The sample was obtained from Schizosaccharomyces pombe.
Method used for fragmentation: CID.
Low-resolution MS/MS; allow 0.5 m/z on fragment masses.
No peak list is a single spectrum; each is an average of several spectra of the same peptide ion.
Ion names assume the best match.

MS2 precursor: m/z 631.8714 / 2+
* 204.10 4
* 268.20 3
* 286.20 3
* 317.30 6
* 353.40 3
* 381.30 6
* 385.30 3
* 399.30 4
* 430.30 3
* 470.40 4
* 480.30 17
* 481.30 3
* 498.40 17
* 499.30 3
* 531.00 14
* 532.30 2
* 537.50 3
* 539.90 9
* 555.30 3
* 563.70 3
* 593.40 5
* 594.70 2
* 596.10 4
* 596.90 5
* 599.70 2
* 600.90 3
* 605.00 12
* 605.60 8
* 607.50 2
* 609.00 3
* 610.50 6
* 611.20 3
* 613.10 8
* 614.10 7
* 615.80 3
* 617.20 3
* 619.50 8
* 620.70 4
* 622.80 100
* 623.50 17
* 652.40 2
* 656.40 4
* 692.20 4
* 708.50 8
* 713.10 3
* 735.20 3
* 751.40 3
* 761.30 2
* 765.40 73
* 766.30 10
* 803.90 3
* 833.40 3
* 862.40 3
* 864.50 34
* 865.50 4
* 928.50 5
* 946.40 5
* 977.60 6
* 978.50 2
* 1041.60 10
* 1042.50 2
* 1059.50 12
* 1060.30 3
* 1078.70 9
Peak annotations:
  204.10 y2
  317.30 y3
  430.30 y4
  593.40 y5
  708.50 y6
  765.40 y7
  864.50 y8
  977.60 y9
  1078.70 y10
  539.90 y10^2+
  286.20 b3
  399.30 b4
  498.40 b5
  555.30 b6
  833.40 b8
  1059.50 b10
  531.00 y10-H2O^2+
  268.20 b3-H2O
  381.30 b4-H2O
  480.30 b5-H2O
  652.40 b7-H2O
  928.50 b9-H2O
  1041.60 b10-H2O
  470.40 a5
  622.80 prec-H2O^2+
  481.30 b5-H2O isotope
  499.30 b5 isotope
  766.30 y7 isotope
  865.50 y8 isotope
  978.50 y9 isotope
  1042.50 b10-H2O isotope
  1060.30 b10 isotope
Ranked matches:
* LATLVGDYLLGK (high, 99%)
Modifications: none
Monoisotopic mass: 1261.7282 Da
Matched intensity: 73%
Bonds covered: 9 of 11
From protein: Decaprenyl-diphosphate synthase subunit 2 (dlp1, O13851)
Protein positions: 145-156
Stretches of unproven order: L1-A2, G11-K12